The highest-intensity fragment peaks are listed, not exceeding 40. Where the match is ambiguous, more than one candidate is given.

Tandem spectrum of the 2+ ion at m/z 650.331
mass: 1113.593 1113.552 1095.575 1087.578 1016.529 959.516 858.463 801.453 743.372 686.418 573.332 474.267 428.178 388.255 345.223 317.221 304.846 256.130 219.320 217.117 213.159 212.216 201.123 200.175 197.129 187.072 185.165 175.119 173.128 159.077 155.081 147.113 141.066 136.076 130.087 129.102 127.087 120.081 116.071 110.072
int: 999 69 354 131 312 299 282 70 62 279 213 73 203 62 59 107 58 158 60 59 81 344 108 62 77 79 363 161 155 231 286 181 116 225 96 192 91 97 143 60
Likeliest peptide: GEPGTGN(deam)IVEAVR (prob. 99%)
PTMs: deamidation on N7
Chemical formula: C54H90N16O21
Calculated mass: 1298.6466 Da
Intensity explained: 65%
Backbone bonds with an ion: 10 of 12
Observed mass: 1298.647 Da
Order not fixed by the main ion series: G1-E2, A11-V12
Assignments:
ion	m/z
int PG-CO	127.087
int PG	155.081
a2	159.077
y1	175.119
int IV-CO	185.165
b2	187.072
int IV	213.159
a3	256.130
y3	345.223
int PGTGN(deam)	428.178
y4	474.267
y5	573.332
y6	686.418
y7	801.453
y8	858.463
y9	959.516
y10	1016.529
y11-H2O	1095.575
y11	1113.593

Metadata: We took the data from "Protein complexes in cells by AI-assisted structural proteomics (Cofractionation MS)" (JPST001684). The origin of the sample is Bacillus subtilis subsp. subtilis str. 168. The sample: strain: 168. The peptides result from digestion with trypsin. Run on Q Exactive.